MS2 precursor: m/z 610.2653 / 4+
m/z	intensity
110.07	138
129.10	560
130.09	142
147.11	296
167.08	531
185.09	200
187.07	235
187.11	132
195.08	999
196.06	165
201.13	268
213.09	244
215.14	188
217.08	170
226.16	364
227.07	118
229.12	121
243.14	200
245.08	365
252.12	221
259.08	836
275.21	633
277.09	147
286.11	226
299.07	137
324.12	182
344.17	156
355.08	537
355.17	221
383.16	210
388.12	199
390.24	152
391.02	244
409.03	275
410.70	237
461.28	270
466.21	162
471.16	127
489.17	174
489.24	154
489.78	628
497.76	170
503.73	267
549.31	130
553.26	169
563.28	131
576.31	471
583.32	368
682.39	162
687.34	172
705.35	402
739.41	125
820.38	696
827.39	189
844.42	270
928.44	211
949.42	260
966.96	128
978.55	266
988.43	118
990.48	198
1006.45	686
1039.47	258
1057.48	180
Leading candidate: EM[+15.9949]ETDEPKIEDVGEDEDADKK, 99%
Formula: C98H156N24O46S
Calculated monoisotopic mass: 2437.0326 Da
Error: -0.2 ppm
Share of listed intensity explained: 58%
Bonds covered: 12 of 20
Taxon: Drosophila melanogaster
Neutral mass: 2437.032 Da
Assigned peaks:
110.07	138	?
129.10	560	y1-18
130.09	142	y1-17
147.11	296	y1
167.08	531	?
185.09	200	?
187.07	235	internal GE
187.11	132	y3-17(2+)
195.08	999	?
196.06	165	?
201.13	268	?
213.09	244	b2-64
215.14	188	internal IE-28
217.08	170	internal TD
226.16	364	internal PK
227.07	118	internal DE-18
229.12	121	?
243.14	200	internal IE
245.08	365	internal DE
252.12	221	?
259.08	836	b2-18
275.21	633	y2
277.09	147	b2
286.11	226	?
299.07	137	?
324.12	182	?
344.17	156	y6-18(2+)
355.08	537	?
355.17	221	?
383.16	210	?
388.12	199	b3-18
390.24	152	y3
391.02	244	?
409.03	275	?
410.70	237	y7(2+)
461.28	270	y4
466.21	162	y8-18(2+)
471.16	127	?
489.17	174	b4-18
489.24	154	?
489.78	628	?
497.76	170	?
503.73	267	y9(2+)
549.31	130	?
553.26	169	y10(2+)
563.28	131	y15(3+)
576.31	471	y5
583.32	368	internal PKIED
682.39	162	internal PKIEDV
687.34	172	y6-18
705.35	402	y6
739.41	125	?
820.38	696	y7
827.39	189	?
844.42	270	y15(2+)
928.44	211	?
949.42	260	y8
966.96	128	?
978.55	266	?
988.43	118	y9-18
990.48	198	?
1006.45	686	y9
1039.47	258	?
1057.48	180	?

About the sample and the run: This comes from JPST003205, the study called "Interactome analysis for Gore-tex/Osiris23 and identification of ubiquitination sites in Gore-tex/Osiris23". Sample from Drosophila melanogaster. The study asks how the ER protein Gore-tex/Osiris23 (Gox) drives nanopore formation in Drosophila olfactory hair cuticle through ER-phagy and endocytosis. Affinity purification mass spectrometry of tagged Gox expressed in S2 cells was used to find interacting proteins, and a PTM analysis mapped Gox ubiquitination sites. The sample: strain: Schneider 2 (S2) cells; material: cultured cells; medium: Sf-900II serum-free medium. Protease: trypsin.